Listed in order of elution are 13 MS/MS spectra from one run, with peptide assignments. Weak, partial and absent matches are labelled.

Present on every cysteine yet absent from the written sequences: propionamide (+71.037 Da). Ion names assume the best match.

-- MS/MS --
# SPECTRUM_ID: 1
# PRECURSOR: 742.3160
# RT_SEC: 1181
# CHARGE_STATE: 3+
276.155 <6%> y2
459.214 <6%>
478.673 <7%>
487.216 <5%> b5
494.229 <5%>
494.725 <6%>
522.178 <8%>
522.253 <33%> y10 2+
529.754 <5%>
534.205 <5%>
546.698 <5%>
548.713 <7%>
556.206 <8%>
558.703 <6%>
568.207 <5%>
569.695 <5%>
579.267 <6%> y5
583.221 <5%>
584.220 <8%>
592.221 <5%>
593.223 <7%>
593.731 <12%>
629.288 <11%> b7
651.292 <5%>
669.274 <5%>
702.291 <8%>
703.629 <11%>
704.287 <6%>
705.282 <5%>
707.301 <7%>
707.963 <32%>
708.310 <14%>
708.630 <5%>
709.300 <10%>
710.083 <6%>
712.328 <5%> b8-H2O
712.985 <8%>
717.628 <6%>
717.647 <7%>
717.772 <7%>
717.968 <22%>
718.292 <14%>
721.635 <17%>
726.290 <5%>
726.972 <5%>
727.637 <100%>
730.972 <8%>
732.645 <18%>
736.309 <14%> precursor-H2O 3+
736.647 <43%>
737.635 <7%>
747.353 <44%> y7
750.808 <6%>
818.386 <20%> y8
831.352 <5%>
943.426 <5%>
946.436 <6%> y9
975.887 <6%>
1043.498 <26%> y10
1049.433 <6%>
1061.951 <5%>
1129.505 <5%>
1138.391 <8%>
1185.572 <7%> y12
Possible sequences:
* KGEGDAATEQAAPQAPASSEEK and an iron(III) ion in place of three protons (+52.911 Da), position not fixed by the fragments [0.40]
Neutral mass: 2223.926 Da

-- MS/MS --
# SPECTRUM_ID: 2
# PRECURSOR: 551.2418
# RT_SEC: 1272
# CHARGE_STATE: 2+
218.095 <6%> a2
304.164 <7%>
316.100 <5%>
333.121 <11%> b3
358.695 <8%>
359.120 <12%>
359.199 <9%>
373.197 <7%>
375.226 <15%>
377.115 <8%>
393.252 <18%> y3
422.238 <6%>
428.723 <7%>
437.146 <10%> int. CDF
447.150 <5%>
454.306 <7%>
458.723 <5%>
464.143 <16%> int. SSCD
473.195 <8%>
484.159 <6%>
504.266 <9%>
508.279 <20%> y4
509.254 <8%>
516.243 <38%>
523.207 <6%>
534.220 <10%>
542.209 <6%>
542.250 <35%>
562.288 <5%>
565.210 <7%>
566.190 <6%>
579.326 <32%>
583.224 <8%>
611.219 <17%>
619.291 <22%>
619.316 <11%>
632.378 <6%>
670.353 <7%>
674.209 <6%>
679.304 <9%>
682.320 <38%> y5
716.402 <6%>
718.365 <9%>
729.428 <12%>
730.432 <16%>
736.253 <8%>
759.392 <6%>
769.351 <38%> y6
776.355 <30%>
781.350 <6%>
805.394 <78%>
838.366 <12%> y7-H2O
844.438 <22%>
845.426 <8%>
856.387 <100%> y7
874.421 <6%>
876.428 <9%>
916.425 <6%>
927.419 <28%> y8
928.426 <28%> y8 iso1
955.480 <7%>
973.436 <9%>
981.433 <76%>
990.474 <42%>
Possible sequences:
* CASSCDFVK [0.99]
Modified residues: only the fixed ones; Calculated monoisotopic mass: 1100.4631 Da; Share of listed intensity explained: 31%; Protein's organism: Homo sapiens; Neutral mass: 1100.469 Da

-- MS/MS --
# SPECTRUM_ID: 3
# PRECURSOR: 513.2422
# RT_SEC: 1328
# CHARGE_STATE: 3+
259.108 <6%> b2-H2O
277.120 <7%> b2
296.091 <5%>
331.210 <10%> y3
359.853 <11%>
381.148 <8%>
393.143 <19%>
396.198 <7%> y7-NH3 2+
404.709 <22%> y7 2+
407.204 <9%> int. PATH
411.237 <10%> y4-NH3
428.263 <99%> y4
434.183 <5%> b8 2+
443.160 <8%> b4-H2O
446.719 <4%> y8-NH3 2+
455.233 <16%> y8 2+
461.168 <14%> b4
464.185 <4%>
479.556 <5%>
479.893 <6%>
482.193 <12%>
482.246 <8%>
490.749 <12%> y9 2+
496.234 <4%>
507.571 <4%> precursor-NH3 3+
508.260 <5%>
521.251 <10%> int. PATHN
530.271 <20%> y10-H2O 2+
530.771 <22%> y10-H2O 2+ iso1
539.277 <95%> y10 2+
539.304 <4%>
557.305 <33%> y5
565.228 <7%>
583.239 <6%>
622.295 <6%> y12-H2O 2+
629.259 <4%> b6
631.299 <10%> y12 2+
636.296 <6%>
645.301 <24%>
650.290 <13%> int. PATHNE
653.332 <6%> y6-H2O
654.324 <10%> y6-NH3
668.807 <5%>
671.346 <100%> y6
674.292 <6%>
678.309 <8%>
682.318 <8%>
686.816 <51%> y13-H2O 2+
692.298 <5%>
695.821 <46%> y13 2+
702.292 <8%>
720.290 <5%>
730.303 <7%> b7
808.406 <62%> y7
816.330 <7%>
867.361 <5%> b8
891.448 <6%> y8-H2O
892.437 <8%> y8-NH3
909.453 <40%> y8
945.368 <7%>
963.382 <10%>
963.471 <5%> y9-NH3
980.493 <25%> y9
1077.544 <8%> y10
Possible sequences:
* FES[Dehydrated]DPATHNEPGVR [0.45]
* FESD[Dehydrated]PATHNEPGVR [0.40]
Protein's organism: Homo sapiens; Neutral mass: 1536.705 Da

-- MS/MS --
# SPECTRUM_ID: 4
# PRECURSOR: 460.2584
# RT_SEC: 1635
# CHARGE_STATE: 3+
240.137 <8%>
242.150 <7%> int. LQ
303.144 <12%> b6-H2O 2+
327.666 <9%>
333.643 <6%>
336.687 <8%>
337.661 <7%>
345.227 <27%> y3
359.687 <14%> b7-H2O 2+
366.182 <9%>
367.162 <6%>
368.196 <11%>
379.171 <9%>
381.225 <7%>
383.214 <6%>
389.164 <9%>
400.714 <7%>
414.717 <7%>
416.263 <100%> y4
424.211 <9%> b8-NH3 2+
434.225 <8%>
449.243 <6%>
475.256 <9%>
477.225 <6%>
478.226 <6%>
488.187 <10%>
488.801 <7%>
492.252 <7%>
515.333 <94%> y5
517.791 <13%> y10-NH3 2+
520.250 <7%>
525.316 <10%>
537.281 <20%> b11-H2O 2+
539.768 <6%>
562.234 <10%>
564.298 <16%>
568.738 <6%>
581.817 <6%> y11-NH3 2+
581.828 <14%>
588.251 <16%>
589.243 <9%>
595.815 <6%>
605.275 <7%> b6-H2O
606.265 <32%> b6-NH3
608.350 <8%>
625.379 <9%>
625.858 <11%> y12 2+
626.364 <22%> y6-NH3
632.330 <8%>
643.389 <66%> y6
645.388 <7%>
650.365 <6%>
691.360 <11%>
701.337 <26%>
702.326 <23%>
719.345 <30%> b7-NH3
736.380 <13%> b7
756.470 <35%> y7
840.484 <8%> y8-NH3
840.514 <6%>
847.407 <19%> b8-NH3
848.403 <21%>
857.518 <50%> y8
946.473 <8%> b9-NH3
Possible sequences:
* QAQGHTLQVAGLR [0.99]
Modified residues: none; Calculated monoisotopic mass: 1377.7477 Da; Share of listed intensity explained: 60%; Protein's organism: Homo sapiens; Neutral mass: 1377.753 Da

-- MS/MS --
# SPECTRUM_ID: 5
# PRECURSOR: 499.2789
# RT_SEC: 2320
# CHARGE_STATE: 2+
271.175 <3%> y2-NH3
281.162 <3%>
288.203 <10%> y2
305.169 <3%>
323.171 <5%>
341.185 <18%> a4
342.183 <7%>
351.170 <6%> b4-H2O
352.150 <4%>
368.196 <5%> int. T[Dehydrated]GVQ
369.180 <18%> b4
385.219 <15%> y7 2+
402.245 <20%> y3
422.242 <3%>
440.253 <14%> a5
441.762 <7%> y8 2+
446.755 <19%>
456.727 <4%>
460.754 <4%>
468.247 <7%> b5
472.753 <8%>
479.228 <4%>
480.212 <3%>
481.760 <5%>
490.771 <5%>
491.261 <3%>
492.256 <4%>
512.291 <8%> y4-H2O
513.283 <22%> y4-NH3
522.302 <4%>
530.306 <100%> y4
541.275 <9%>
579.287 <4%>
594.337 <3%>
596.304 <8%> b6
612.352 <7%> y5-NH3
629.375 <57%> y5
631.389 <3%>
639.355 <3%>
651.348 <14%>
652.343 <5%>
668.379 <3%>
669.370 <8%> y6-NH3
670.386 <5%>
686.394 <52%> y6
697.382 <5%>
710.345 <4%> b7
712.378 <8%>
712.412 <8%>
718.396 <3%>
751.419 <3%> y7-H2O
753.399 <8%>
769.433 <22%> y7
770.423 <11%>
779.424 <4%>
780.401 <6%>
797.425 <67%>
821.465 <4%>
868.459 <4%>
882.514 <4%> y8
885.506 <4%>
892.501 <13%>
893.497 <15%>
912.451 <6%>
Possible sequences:
* DLT[Dehydrated]GVQNLR [0.90]
Modified residues: dehydration on T3; Calculated monoisotopic mass: 996.5352 Da; Share of listed intensity explained: 58%; Protein's organism: Homo sapiens; Neutral mass: 996.543 Da

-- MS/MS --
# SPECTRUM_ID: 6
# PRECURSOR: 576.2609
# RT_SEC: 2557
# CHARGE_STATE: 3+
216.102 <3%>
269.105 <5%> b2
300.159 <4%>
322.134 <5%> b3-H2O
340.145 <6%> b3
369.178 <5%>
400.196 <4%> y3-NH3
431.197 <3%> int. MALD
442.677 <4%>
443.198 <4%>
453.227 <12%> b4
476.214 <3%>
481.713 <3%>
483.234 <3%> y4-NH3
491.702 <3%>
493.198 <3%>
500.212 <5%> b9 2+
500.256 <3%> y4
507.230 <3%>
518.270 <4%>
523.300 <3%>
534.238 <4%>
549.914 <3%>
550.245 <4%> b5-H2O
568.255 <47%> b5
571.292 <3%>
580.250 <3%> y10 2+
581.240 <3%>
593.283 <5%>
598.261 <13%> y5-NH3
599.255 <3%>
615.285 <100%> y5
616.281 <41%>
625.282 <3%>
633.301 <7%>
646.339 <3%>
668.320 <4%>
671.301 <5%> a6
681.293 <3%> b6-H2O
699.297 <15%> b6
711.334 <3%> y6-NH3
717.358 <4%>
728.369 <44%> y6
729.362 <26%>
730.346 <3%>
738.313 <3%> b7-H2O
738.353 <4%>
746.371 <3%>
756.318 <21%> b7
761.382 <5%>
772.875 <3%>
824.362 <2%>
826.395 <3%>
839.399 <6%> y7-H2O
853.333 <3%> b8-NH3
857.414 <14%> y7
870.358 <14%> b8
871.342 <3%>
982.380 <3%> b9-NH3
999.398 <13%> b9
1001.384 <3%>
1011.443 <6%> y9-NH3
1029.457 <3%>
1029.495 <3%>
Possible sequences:
* HMALDMGNEIDT[Dehydrated]QNR [0.55]
* HMALDMGNEID[Dehydrated]TQNR [0.30]
Protein's organism: Homo sapiens; Neutral mass: 1725.761 Da

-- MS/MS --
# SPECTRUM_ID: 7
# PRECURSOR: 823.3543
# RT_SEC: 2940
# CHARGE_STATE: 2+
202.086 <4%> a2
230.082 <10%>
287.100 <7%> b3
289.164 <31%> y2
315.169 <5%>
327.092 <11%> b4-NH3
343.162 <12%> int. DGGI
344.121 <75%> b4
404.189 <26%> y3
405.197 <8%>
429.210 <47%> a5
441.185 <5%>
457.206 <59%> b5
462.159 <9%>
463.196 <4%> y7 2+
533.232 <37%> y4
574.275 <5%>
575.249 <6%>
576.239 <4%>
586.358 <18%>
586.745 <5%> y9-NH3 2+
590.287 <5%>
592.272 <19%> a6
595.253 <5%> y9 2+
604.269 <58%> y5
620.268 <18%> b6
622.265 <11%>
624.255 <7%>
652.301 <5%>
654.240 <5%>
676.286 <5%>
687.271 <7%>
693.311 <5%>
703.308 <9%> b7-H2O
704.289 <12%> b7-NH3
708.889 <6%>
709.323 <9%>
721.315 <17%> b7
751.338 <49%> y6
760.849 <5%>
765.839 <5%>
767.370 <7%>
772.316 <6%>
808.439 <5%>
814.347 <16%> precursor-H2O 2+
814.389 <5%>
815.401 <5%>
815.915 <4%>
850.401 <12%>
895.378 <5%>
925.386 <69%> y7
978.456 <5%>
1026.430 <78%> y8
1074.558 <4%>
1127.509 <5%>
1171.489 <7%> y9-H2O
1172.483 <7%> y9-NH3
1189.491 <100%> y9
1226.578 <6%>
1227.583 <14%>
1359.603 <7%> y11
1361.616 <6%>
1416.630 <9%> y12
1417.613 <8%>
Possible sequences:
* NDGGIYTCFAEN[Deamidated]NR [0.95]
* NDGGIYTCFAENN[Deamidated]R [0.05]
Modified residues: deamidation on N12; Calculated monoisotopic mass: 1644.6838 Da; Share of listed intensity explained: 77%; Protein's organism: Homo sapiens; Neutral mass: 1644.694 Da

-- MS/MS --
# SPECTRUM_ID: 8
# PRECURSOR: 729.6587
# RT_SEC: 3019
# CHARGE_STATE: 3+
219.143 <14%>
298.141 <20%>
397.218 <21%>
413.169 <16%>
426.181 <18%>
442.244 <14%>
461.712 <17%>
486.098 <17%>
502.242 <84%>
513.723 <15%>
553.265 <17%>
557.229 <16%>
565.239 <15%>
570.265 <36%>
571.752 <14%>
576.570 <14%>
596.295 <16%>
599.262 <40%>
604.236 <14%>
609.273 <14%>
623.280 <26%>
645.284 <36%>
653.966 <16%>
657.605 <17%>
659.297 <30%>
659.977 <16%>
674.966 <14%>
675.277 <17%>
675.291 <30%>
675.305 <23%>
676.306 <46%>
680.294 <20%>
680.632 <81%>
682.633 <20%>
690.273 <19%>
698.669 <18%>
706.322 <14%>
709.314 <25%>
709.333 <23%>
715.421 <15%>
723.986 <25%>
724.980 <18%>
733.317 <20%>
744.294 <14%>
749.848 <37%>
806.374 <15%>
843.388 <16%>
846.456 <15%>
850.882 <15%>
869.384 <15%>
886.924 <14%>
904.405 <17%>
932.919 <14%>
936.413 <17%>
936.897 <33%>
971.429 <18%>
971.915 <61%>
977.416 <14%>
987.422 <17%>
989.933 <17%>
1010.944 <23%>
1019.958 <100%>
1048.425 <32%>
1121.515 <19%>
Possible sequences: no reliable match
Neutral mass: 2185.954 Da

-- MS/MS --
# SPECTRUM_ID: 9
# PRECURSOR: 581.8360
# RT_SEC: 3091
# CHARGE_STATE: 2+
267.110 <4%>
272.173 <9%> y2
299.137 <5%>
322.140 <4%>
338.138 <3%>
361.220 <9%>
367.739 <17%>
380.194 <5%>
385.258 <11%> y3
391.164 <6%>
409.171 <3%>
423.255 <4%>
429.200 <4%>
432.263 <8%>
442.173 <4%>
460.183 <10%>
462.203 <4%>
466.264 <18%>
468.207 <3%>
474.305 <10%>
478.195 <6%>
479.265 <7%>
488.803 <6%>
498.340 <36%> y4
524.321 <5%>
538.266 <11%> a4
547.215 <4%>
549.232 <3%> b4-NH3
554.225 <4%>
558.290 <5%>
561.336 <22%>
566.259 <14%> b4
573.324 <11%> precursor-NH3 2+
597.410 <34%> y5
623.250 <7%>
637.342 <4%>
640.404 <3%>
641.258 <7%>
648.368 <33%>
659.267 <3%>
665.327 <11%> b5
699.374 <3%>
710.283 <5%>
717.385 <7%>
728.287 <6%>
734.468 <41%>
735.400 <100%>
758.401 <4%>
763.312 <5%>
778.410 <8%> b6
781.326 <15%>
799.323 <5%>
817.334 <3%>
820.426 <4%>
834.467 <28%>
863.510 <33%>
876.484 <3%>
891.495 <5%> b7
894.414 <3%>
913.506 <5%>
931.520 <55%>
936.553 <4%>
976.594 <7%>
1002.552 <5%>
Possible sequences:
* [Formyl]-FYNLVLLPR [0.75]
Neutral mass: 1161.657 Da

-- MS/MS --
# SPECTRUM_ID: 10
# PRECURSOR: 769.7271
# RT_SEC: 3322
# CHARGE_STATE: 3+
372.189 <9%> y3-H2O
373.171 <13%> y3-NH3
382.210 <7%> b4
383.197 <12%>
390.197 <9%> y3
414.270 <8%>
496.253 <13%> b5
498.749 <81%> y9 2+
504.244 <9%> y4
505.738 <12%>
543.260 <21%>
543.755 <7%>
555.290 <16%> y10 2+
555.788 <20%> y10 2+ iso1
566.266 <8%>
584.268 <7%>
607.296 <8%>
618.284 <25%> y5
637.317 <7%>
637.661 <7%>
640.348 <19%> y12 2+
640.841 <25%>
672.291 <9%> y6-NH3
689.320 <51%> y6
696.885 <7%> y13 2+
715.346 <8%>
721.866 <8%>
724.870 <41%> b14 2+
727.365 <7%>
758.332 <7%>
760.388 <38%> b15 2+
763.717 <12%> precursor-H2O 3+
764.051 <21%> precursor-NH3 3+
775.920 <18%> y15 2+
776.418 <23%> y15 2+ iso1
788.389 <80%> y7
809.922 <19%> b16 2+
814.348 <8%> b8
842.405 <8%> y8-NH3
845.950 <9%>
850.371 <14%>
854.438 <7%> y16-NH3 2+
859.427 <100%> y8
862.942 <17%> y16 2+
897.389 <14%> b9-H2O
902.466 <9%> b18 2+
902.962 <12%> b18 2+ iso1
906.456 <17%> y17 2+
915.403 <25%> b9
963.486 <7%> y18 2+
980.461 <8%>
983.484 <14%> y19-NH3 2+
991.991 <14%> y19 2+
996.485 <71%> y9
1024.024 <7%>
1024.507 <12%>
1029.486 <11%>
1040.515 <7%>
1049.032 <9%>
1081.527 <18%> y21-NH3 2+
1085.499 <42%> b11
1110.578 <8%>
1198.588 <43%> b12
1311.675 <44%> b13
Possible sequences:
* QT[Dehydrated]IGNSCGTIGLIHAVANNQDK [0.85]
Modified residues: dehydration on T2; Calculated monoisotopic mass: 2306.1437 Da; Share of listed intensity explained: 81%; Protein's organism: Homo sapiens; Neutral mass: 2306.159 Da

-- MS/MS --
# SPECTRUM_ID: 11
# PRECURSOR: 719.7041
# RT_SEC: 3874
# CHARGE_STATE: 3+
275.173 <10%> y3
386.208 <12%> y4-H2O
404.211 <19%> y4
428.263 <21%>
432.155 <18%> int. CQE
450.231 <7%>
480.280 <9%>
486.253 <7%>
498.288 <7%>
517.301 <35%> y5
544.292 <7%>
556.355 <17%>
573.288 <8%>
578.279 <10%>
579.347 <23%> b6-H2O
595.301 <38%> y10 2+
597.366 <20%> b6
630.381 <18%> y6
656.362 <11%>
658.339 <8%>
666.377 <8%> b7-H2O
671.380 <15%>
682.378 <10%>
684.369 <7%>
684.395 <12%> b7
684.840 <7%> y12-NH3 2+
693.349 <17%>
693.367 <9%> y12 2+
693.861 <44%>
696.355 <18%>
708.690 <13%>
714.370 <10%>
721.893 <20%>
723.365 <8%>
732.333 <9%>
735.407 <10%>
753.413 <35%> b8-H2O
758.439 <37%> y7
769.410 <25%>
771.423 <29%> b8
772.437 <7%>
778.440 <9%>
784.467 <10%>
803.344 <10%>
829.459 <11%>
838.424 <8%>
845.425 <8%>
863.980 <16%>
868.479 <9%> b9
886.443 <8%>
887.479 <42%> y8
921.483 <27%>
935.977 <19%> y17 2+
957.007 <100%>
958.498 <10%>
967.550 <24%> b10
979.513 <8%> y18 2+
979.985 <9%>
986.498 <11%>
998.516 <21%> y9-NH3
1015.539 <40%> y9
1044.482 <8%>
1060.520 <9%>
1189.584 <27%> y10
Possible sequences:
* VVSPTISSPVCQEQLIEAGK isolated at M+1 [0.90]
Modified residues: only the fixed ones; Calculated monoisotopic mass: 2155.1195 Da; Share of listed intensity explained: 47%; Protein's organism: Homo sapiens; Neutral mass: 2156.090 Da (M+1 peak)

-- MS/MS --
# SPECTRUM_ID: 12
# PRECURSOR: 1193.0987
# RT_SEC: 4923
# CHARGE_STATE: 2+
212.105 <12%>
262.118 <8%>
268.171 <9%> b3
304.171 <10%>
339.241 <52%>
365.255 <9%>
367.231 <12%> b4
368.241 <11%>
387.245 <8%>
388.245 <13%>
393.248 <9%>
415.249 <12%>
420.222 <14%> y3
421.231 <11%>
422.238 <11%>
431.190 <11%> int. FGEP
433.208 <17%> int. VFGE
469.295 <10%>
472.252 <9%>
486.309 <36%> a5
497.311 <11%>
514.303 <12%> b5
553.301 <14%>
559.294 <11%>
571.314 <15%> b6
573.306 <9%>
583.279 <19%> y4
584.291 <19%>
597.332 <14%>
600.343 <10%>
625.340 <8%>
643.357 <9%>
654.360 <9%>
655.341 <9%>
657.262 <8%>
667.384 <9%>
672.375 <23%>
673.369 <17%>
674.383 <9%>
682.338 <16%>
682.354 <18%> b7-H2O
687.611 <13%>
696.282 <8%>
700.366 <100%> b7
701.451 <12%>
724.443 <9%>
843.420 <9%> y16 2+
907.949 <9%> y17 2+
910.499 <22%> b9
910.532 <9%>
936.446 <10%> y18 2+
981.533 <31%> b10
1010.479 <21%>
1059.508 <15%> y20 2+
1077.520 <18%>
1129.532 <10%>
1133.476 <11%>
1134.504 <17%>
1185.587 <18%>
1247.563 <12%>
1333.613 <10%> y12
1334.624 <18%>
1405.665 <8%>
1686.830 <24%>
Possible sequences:
* GPLVFGEPIAASLGT[Dehydrated]DGTHYWSK [0.10]
* GPLVFGEPIAASLGTDGT[Dehydrated]HYWSK [0.10]
* GPLVFGEPIAAS[Dehydrated]LGTDGTHYWSK [0.10]
* GPLVFGEPIAASLGTD[Dehydrated]GTHYWSK [0.05]
Neutral mass: 2384.183 Da

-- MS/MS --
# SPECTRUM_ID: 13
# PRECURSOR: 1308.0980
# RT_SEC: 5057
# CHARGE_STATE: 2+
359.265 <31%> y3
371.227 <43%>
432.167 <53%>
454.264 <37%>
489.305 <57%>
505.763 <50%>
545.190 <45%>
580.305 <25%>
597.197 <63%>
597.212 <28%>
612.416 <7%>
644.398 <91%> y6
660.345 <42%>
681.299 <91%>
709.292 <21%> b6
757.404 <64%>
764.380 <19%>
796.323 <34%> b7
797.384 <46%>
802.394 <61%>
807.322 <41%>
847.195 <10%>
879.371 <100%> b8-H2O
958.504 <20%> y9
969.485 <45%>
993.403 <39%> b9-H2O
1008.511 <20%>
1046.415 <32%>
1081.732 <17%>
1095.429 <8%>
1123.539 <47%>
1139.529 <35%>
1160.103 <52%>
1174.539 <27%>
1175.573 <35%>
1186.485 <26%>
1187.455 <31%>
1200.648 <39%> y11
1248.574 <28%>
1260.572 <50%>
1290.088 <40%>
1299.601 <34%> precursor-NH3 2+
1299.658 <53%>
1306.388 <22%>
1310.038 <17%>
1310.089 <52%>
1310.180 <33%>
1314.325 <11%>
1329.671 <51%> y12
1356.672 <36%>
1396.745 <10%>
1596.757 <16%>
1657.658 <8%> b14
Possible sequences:
* [Formyl]-SFDSMISTNCTEELENAGVEVLK [0.20]
* SFDS[Formyl]MISTNCTEELENAGVEVLK [0.05]
* S[Formyl]FDSMISTNCTEELENAGVEVLK [0.05]
Neutral mass: 2614.181 Da

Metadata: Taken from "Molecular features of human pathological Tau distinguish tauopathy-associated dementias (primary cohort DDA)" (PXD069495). Origin (species): Homo sapiens. Cortex homogenised, sarkosyl-insoluble fraction isolated by ultracentrifugation, FASP trypsin digestion with acrylamide alkylation, C18 desalting; nanoElute C18 90 min gradient on timsTOF Pro in DDA-PASEF mode. Sample conditions: material: cerebral cortex; clinical group: chronic traumatic encephalopathy; extract: sarkosyl-insoluble fraction. Enzyme used for proteolysis: trypsin. Mass spectrometer: timsTOF Pro.